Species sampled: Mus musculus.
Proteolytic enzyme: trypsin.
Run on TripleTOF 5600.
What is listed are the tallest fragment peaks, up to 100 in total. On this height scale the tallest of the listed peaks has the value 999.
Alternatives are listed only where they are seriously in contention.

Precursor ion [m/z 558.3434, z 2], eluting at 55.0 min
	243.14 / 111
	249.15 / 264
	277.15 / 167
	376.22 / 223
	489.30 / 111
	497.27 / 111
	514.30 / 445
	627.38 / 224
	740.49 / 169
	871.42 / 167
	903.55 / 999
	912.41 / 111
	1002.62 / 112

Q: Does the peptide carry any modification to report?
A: No.

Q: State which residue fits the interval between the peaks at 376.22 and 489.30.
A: The gap comes to 113.08. The residue that fits is leucine or isoleucine (L/I), residue mass 113.08.

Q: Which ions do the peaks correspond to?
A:
m/z 514.30: y4+
m/z 627.38: y5+
m/z 903.55: y7+
m/z 1002.62: y8+
m/z 376.22: b3+
m/z 489.30: b4+
m/z 497.27: y4-NH3+

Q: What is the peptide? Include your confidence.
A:
1) LVYILPLER (99%)

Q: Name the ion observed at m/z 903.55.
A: m/z 903.55 is labelled y7+, which refers to the last 7 residues (YILPLER), charge 1+.

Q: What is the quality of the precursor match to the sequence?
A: Calculated m/z: 558.3448; error: -2.5 ppm.

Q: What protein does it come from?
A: ATP-binding cassette sub-family A member 6 (Abca6, Q8K441), residues 744 to 752; it is shared, with other genes numbering 1.

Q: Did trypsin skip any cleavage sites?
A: None were missed.